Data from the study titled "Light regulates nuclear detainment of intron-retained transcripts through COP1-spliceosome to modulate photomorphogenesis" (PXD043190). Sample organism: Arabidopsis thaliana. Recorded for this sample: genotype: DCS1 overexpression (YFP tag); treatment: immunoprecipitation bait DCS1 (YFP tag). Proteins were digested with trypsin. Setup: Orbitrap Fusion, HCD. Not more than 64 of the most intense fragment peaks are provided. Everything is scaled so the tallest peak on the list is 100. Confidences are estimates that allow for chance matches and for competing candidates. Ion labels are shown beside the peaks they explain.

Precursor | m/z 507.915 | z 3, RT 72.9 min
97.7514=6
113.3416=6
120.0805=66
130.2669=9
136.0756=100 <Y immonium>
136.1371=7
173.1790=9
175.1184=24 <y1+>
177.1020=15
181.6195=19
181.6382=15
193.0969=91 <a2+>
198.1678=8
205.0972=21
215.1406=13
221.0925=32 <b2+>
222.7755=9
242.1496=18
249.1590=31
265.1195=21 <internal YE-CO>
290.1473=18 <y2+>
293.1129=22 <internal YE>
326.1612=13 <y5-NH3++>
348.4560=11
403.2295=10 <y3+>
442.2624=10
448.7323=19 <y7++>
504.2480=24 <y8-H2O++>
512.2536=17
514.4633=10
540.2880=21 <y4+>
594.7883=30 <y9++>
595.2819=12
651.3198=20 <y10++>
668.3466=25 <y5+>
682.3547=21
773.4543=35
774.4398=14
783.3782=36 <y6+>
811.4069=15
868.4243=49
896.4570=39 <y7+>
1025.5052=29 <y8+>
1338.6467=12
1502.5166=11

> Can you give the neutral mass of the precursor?
Take the m/z, subtract 1.00728, multiply what remains by 3, and you get 1520.723 Da.

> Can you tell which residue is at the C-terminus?
R (arginine).

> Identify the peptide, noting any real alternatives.
GYLYELDQHLDR, 99%

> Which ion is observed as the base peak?
The identity of the m/z 136.0756 peak is Y immonium: the immonium ion of tyrosine.

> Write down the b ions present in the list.
b2.

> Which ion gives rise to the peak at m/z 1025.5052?
The m/z 1025.5052 peak is y8+, meaning the last 8 residues (ELDQHLDR), charge 1+.

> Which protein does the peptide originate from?
D-amino-acid transaminase, chloroplastic (DAAT, Q8L493), residues 117 to 128 (shared; other genes: 4).